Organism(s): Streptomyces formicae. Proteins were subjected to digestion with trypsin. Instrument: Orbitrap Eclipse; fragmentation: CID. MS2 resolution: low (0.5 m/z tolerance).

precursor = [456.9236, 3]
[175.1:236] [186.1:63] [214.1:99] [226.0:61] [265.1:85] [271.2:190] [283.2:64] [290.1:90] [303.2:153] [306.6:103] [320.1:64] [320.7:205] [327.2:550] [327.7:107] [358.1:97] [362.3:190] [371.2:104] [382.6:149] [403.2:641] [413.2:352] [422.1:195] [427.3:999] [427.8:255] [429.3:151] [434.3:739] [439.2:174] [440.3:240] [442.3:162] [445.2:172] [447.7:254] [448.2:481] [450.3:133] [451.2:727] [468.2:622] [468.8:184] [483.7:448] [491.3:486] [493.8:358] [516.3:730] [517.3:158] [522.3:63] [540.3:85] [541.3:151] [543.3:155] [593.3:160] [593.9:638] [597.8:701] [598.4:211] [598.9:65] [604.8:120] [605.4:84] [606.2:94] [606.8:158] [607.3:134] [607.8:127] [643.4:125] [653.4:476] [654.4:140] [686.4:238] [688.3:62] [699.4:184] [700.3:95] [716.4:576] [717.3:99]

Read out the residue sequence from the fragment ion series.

The neutral mass is 1367.749 Da for the 3+ precursor at m/z 456.9236.

y ladder (C-terminus first), start = water + proton (19.018):
y1 175.1: +156.1 = R
y2 290.1: +115.0 = D
y3 403.2: +113.1 = L/I
y4 516.3: +113.1 = L/I
y5 653.4: +137.1 = H
MH+ exceeds the last y ion by 715.4, corresponding to a gap (residues unknown)

b ladder (N-terminus first), start = proton (1.007):
b1 434.3: +433.3 = E with the terminal +304.21
b2 491.3: +57.0 = G
b4 716.4: +225.1 = possibly P + Q (order not shown)

Putting the steps together: (tmtpro)-EG{225.1}HLLDR. This is not a full sequence. Leu and Ile weigh the same, so both are written L.

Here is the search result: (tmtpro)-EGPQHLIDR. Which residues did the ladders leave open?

225.1 Da is PQ, whose residues add up to 225.111.
The peptide's calculated mass is 1367.748 Da.

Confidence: 99%
Assignments:
ion	m/z
y1	175.1
y2	290.1
y3	403.2
y4	516.3
y5	653.4
y5^2	327.2
y8^2	468.2
b1	434.3
b2	491.3
b4	716.4
b5^2	427.3
b6^2	483.7
b7^2	540.3
b8^2	597.8
a4	688.3
precursor-H2O^3	451.2
y4 M+1	517.3
y5 M+1	654.4
b4 M+1	717.3